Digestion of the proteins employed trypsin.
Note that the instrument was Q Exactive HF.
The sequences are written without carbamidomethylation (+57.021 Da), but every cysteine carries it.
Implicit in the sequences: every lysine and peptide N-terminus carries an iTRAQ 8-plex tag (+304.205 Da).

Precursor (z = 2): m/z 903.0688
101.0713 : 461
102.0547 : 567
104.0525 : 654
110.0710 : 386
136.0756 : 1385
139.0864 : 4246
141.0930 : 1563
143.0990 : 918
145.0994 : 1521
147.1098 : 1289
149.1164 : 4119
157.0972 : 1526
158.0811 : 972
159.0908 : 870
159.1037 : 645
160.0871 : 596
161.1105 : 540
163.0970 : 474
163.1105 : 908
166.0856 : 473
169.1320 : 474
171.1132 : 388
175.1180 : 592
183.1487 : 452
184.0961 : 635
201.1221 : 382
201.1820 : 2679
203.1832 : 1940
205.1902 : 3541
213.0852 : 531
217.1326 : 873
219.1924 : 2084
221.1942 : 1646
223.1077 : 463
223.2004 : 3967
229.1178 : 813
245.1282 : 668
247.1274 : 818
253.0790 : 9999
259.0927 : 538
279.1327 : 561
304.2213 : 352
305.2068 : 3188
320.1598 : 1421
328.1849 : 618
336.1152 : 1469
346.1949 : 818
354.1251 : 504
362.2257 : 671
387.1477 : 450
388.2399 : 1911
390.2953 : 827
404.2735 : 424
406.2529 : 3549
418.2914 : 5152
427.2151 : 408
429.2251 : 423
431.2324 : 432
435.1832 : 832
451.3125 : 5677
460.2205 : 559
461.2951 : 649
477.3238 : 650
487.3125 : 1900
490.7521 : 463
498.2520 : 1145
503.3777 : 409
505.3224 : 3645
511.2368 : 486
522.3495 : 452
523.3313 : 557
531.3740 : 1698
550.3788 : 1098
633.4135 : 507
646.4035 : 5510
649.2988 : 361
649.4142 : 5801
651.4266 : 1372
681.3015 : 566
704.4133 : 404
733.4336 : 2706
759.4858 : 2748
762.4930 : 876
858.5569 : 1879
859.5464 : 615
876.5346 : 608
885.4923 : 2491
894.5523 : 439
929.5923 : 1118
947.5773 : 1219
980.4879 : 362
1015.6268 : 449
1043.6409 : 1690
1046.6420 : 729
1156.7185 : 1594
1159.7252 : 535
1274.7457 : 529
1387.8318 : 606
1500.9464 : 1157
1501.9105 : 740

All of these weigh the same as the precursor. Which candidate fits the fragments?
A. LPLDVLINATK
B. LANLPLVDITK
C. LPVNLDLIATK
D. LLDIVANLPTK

D: LLDIVANLPTK. In terms of matched b and y ions, the counts are 3 for A, 3 for B, 3 for C and 17 for D.

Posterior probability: 99%
Labelled peaks: 451.3125 = y1, 649.4142 = y3, 762.4930 = y4, 876.5346 = y5, 947.5773 = y6, 1046.6420 = y7, 1159.7252 = y8, 1274.7457 = y9, 1387.8318 = y10, 418.2914 = b1, 531.3740 = b2, 646.4035 = b3, 759.4858 = b4, 858.5569 = b5, 929.5923 = b6, 1043.6409 = b7, 1156.7185 = b8, 390.2953 = a1, 503.3777 = a2, 894.5523 = precursor-NH3^2+, 328.1849 = int(DIV)